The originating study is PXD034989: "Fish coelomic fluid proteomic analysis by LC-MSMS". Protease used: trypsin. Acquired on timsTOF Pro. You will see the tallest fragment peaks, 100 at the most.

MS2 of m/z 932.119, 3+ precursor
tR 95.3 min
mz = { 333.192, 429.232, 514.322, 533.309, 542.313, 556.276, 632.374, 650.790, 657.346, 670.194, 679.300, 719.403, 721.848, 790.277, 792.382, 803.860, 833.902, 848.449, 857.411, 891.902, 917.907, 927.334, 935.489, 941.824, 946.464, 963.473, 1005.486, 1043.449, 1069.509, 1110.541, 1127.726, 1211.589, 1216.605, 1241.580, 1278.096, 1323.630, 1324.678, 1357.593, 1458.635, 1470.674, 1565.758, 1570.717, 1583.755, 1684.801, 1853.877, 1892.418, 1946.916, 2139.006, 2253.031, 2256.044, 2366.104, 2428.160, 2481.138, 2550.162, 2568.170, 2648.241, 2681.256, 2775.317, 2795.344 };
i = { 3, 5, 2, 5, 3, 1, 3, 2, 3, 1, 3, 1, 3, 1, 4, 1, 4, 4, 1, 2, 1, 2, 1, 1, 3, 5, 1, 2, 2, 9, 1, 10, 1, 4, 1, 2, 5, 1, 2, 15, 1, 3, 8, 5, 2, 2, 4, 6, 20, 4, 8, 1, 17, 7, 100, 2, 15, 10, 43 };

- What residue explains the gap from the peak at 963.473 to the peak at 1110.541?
  The gap comes to 147.068. The residue that fits is phenylalanine (F), residue mass 147.068.

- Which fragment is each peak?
    333.192 y2
  533.309 y4
  632.374 y5
  848.449 y7
  963.473 y8
  1110.541 y9
  1211.589 y10
  1324.678 y11
  1069.509 y18 2+
  2253.031 y19
  2366.104 y20
  2481.138 y21
  2568.170 y22
  2681.256 y23
  429.232 b4
  542.313 b5
  657.346 b6
  650.790 b11 2+
  1357.593 b12
  679.300 b12 2+
  1470.674 b13
  1583.755 b14
  792.382 b14 2+
  1684.801 b15
  1946.916 b17
  2648.241 b23
  946.464 y8-NH3
  2550.162 y22-H2O
  1565.758 b14-H2O
  833.902 b15-H2O 2+
  514.322 a5

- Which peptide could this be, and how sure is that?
  1. ILSDLDEDDHFGLITFDSEVSLWK (prob. 99%)

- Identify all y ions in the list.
  y2, y4, y5, y7, y8, y9, y10, y11, y18, y19, y20, y21, y22 and y23.

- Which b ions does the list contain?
  b4, b5, b6, b11, b12, b13, b14, b15, b17 and b23.

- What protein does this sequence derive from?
  Inter-alpha-trypsin inhibitor heavy chain H3-like isoform X1 (LOC113110941, A0A6P6QC87, Carassius auratus), residues 300 to 323 (shared; other genes: 26).